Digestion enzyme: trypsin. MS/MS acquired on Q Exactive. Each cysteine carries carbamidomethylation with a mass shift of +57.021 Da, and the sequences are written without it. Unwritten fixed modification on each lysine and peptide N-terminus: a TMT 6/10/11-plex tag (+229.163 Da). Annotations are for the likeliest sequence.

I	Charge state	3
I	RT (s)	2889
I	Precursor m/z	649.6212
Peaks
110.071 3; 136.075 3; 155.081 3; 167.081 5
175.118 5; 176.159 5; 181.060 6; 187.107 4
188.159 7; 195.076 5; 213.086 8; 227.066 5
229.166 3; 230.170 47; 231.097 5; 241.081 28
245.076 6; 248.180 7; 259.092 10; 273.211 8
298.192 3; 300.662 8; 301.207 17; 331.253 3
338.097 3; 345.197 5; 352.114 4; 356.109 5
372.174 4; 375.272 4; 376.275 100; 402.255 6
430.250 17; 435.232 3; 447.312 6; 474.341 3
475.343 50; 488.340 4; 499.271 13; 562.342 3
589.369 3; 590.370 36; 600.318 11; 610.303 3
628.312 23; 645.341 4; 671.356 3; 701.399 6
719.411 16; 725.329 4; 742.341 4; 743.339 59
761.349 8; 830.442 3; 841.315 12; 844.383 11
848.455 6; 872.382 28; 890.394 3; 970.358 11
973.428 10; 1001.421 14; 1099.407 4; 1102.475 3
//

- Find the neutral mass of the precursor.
  The calculation (m/z − 1.00728) × 3 returns 1945.842 Da.

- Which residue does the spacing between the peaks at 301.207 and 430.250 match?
  The distance between the peaks is 129.043, which fits the residue mass of glutamate (E), 129.043.

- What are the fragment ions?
  y1 376.275, y2 475.343, y3 590.370, y4 719.411, y5 848.455, b1 301.207, b2 430.250, b5 841.315, b6 970.358, b7 1099.407, y4-H2O 701.399, y5-H2O 830.442, b3-H3PO4 499.271, b4-H3PO4 628.312, b5-H3PO4 743.339, b6-H3PO4 872.382, b7-H3PO4 1001.421, a1 273.211, a2 402.255, int(ED-H2O) 227.066, int(EE-CO) 231.097, int(EE-H2O) 241.081, int(ED) 245.076, int(EE) 259.092, tag ion 230.170

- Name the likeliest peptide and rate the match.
  #1 AES(ph)EDEEEEDVK (secure)